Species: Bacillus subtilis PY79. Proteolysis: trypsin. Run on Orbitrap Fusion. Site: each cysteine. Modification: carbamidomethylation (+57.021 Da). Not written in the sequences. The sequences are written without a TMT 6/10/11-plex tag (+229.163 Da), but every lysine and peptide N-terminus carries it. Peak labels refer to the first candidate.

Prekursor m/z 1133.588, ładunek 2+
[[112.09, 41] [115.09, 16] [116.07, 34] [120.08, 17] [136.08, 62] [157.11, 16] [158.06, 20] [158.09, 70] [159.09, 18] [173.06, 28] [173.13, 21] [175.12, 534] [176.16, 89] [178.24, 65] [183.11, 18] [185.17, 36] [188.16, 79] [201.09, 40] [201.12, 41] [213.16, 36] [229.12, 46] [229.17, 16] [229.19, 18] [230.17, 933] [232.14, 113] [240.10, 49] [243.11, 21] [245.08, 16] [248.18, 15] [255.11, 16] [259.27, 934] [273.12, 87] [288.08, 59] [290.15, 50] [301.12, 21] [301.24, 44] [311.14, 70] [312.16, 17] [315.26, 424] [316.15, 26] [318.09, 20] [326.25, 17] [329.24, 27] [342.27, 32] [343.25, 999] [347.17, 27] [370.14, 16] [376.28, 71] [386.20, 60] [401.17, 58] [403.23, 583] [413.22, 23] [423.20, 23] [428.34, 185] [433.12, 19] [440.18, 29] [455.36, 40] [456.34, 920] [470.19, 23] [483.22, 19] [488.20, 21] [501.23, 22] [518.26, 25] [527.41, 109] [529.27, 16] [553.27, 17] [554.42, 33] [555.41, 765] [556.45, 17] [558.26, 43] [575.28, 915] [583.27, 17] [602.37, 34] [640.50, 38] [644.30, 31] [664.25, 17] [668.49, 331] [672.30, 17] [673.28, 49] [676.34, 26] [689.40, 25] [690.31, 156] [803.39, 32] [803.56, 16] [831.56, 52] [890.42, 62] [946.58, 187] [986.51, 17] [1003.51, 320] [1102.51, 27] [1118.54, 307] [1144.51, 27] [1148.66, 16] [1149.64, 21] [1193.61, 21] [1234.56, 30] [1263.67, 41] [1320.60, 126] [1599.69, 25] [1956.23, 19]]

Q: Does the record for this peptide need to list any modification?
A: Yes, as follows: deamidation on N8.

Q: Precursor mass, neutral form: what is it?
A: 2265.161 Da. Working: subtract the proton mass 1.00728 from the m/z, then multiply by 2.

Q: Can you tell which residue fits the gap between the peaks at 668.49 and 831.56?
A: Observed 163.07, residue mass 163.06, matched to tyrosine (Y).

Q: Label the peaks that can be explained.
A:
- y1+ +R, 175.12
- y2+ +D, 290.15
- y3+ +L, 403.23
- y4+ +D, 518.26
- y5+ +G, 575.28
- y6+ +D, 690.31
- y7+ +L, 803.39
- y8+ +S, 890.42
- y9+ +I, 1003.51
- y10+ +D, 1118.54
- y12+ +SN[+0.9840], 1320.60
- b1+ +L, 343.25
- b2+ +I, 456.34
- b3+ +V, 555.41
- b4+ +L, 668.49
- b5+ +Y, 831.56
- b6+ +D, 946.58
- b9+ +SN[+0.9840]D, 1263.67
- y1-H2O+, 157.11
- y1-NH3+, 158.09
- y2-NH3+, 273.12
- y3-NH3+, 386.20
- y4-NH3+, 501.23
- y5-NH3+, 558.26
- y6-H2O+, 672.30
- y6-NH3+, 673.28
- a1+, 315.26
- a2+, 428.34
- a3+, 527.41
- a4+, 640.50
- a5+, 803.56
- DG internal, 173.06
- IS-CO internal, 173.13
- IS-H2O internal, 183.11
- IV-CO internal, 185.17
- IS internal, 201.12
- IV internal, 213.16
- DI internal, 229.12
- DGD internal, 288.08
- DIS internal, 316.15
- DSN[+0.9840] internal, 318.09
- IVL internal, 326.25
- LDGD internal, 401.17
- DSN[+0.9840]D internal, 433.12
- Imm-R-NH3, 112.09
- Imm-Y, 136.08
- tag ion, 230.17

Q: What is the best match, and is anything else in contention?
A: LIVLYDSN[+0.9840]DISLDGDLDR (prob. 98%)

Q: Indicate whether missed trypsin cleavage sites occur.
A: No.

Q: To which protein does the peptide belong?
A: Transketolase (tkt, P45694), residues 179 to 196.

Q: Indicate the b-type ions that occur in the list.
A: b1, b2, b3, b4, b5, b6 and b9.